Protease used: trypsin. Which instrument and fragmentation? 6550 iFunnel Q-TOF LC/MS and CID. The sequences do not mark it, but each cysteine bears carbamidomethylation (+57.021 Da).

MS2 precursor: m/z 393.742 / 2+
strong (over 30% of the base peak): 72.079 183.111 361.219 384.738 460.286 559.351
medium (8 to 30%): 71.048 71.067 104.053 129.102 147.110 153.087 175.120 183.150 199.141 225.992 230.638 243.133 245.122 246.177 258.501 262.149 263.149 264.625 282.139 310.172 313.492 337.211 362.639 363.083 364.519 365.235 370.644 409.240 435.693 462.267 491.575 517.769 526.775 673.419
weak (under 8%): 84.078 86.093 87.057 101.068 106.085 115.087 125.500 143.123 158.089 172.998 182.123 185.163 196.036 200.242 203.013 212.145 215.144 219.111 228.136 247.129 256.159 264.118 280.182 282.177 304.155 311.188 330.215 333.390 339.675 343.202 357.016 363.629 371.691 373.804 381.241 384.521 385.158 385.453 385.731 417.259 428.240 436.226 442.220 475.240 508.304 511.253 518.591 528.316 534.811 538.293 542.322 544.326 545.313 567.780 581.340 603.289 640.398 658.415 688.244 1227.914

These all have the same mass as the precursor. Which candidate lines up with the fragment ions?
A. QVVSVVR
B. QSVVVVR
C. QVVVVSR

Choice C, QVVVVSR. Matched b and y ions stand at 6 for A, 2 for B and 8 for C.

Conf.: 0.90
Fragment assignments:
384.738 → precursor-H2O++
361.219 → y3
72.079 → imm V
559.351 → y5
460.286 → y4
175.120 → y1
262.149 → y2
310.172 → b3-NH3
245.122 → y2-NH3
409.240 → b4-NH3
228.136 → b2
280.182 → y5++
508.304 → b5-NH3
658.415 → y6
158.089 → y1-NH3
542.322 → y5-NH3